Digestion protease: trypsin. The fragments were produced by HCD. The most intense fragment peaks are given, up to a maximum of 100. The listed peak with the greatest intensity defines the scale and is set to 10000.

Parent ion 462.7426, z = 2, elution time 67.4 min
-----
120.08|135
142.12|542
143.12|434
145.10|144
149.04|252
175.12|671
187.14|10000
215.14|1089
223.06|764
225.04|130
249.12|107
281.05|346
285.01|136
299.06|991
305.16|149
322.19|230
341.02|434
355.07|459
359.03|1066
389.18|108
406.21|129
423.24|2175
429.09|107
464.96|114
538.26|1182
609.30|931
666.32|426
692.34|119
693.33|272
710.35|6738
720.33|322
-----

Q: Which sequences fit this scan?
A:
1. TITADTFR (99%)

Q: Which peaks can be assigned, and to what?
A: Imm-F = 120.08, y1 = 175.12, a2 = 187.14, b2 = 215.14, TF internal = 249.12, y2-NH3 = 305.16, y2 = 322.19, y3-NH3 = 406.21, y3 = 423.24, y4 = 538.26, y5 = 609.30, y6-H2O = 692.34, y6 = 710.35

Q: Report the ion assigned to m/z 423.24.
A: Identity of m/z 423.24: y3 - the last 3 residues (TFR), charge 1+.